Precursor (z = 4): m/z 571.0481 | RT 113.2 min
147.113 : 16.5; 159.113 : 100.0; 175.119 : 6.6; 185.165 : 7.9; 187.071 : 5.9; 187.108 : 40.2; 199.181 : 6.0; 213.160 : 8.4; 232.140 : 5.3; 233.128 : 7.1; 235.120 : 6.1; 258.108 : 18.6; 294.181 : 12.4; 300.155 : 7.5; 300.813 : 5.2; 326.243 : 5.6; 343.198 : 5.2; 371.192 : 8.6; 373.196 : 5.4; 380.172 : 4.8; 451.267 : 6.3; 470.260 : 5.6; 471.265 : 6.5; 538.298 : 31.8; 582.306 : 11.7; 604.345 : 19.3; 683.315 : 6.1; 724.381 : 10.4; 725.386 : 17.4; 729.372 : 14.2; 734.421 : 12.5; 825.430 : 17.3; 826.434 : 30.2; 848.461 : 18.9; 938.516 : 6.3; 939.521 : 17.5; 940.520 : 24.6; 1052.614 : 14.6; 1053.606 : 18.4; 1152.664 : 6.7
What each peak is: [(175.119, "y1 +R"), (451.267, "y3 +YL"), (582.306, "y4 +M"), (729.372, "y5 +F"), (235.120, "b2 +HP"), (683.315, "b6"), (825.430, "y6-NH3"), (380.172, "b3-H2O")]
Rank 1: HPYEVGIKEEEKLFMYLR
Certainty: 90%
Other candidates: n/a
PTMs: none
Calculated monoisotopic mass: 2280.1613 Da
Precursor mass error: +0.9 ppm
Backbone bonds with an ion: 6 of 17
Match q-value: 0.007
Protein match: Peroxisomal bifunctional enzyme (Ehhadh, P07896)
Measured neutral mass: 2280.163 Da
Stretches of unproven order: H1-P2, Y3-G6, I7-L13, Y16-L17

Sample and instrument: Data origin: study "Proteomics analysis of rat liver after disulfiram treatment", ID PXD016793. Species sampled: Rattus norvegicus. The sample: strain: Sprague-Dawley; material: liver; treatment: none (standard diet alone); dose: 0 mg/kg body weight; medium: standard diet; time: 12 weeks. The proteins were cleaved with trypsin. Measured on Q Exactive (HCD).